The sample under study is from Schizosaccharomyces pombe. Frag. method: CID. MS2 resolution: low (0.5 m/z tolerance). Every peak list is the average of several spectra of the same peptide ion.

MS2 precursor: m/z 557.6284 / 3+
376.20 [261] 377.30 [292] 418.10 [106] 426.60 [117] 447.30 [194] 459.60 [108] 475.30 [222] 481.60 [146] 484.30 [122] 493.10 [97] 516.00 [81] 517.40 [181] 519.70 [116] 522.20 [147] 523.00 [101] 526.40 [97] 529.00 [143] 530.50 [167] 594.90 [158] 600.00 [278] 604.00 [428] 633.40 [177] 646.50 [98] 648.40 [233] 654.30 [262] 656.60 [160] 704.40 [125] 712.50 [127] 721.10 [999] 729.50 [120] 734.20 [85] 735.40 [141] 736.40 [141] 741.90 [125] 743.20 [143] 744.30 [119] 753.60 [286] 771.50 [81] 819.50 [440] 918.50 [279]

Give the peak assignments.
m/z 376.20: y3 +TQK
m/z 447.30: y4 +A
m/z 633.40: y6 +SV
m/z 704.40: y7 +A
m/z 819.50: y8 +D
m/z 918.50: y9 +V
m/z 721.10: y14^2+
m/z 654.30: b6
m/z 484.30: b9^2+ +VVD
m/z 519.70: b10^2+ +A
m/z 648.40: b13^2+ +SVA
m/z 735.40: b7-18
m/z 736.40: b7-17
m/z 604.00: b12-18^2+

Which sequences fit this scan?
QTPVNNVVDASVATQK - 99%

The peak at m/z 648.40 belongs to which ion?
m/z 648.40 is labelled b13^2+, which refers to the first 13 residues (QTPVNNVVDASVA), charge 2+.